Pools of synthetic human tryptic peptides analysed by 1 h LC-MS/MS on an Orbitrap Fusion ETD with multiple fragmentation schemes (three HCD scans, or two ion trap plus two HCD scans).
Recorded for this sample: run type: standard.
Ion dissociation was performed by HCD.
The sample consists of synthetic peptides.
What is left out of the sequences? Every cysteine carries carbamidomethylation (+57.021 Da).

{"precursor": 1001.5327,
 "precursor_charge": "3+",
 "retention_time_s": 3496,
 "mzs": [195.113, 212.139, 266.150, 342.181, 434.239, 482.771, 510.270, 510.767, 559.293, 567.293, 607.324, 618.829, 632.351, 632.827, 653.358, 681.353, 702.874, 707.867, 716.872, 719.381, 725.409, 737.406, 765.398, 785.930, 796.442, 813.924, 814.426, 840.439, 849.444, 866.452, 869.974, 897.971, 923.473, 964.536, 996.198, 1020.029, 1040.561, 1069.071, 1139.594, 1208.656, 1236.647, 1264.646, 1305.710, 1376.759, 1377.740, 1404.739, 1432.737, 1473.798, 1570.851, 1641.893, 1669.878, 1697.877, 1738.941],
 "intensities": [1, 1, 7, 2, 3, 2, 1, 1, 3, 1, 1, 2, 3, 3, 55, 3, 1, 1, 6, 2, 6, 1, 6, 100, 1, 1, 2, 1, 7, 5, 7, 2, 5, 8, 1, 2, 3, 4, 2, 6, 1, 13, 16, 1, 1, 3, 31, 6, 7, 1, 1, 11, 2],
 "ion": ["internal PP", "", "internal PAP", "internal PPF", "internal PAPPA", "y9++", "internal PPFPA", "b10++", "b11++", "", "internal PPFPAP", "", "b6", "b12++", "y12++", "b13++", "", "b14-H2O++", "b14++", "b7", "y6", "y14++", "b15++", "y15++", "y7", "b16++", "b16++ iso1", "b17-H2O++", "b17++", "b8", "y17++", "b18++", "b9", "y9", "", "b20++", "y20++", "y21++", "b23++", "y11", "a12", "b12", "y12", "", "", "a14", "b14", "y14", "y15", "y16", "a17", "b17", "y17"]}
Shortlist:
#1 GSARFLSFGPPFPAPPAPPFPAAPGPWLR, probability 0.99
Calculated monoisotopic mass: 3001.5755 Da | Mass error: +0.2 ppm